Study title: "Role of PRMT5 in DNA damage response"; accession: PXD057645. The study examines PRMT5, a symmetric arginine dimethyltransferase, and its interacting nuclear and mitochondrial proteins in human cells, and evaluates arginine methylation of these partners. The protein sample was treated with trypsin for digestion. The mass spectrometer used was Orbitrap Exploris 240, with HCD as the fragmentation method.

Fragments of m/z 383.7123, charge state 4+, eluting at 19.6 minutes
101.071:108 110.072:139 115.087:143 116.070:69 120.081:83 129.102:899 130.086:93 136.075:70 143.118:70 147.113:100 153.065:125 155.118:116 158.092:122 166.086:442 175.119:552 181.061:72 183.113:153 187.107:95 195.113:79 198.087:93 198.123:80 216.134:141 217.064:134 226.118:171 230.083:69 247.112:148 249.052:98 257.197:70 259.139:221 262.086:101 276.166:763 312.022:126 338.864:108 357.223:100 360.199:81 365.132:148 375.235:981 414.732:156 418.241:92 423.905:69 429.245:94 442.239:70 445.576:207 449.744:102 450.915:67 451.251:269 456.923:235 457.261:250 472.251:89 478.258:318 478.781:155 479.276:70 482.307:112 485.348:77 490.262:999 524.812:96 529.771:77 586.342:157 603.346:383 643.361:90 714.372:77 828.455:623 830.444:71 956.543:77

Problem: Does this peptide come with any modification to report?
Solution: Yes (oxidation on M2).

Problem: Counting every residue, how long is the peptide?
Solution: Number of residues: 13.

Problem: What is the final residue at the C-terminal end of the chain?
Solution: Residue: arginine (R).

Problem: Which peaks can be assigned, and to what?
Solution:
ion	m/z
y1	175.119
y2	276.166
y3	375.235
y4	490.262
y5	603.346
y7	828.455
y7²⁺	414.732
y8	956.543
y8²⁺	478.781
y10²⁺	586.342
y11²⁺	643.361
y11³⁺	429.245
y12³⁺	478.258
b2	247.112
y1-NH3	158.092
y2-NH3	259.139
y3-H2O	357.223
y4-H2O	472.251
y6-NH3	714.372
b2-CH4SO	183.113
PQ-CO internal	198.123
SK internal	216.134
PQ internal	226.118
KK internal	257.197
M(ox)N internal	262.086
KKPQ internal	482.307
imm(Q)	101.071

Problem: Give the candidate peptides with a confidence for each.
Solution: VM(ox)NSKKPQLDVTR
Confidence: 99%

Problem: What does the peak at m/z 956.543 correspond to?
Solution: The signal at m/z 956.543 corresponds to y8, namely the last 8 residues (KPQLDVTR), charge 1+.

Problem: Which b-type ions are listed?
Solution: b2.

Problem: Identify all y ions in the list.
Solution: y1, y2, y3, y4, y5, y7, y8, y10, y11 and y12.